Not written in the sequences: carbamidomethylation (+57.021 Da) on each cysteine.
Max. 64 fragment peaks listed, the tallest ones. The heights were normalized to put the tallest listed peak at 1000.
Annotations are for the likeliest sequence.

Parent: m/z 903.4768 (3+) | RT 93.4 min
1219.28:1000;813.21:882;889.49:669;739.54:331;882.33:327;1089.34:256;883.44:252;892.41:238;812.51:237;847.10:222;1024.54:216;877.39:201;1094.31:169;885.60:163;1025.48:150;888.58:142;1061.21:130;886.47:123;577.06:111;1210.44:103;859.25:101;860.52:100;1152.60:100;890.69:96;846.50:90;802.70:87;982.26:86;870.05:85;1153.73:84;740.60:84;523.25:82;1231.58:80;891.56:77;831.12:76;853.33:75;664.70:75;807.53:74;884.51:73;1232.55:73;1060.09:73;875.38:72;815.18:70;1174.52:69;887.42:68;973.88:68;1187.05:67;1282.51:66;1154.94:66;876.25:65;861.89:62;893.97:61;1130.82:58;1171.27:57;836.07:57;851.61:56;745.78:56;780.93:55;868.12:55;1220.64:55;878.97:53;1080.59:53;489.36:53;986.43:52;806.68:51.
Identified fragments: 523.25: y4+, 1024.54: y9+, 1152.60: y10+ +K, 577.06: y10++, 982.26: y17++, 1060.09: y19++ +GV, 813.21: y22+++ +PYG, 1231.58: b12+, 739.54: y6+ or y13++, 846.50: a9+ or y23+++, 1025.48: y9+ isotope, 1153.73: y10+ isotope, 1232.55: b12+ isotope
Best hit: (+43.01)-GATPYGGVKLEDLIVKDGLTDVYNK
Chance of being right: 0.30
Could also be: -
Precursor neutral mass: 2707.409 Da

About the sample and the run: Organism(s): Mus musculus. Conditions of this sample: strain: C57BL/6J; material: soleus muscle; treatment: hypergravity. Enzyme: trypsin. Analysis was carried out on LTQ Orbitrap Elite. Fragment masses are of low resolution, good to about 0.5 m/z.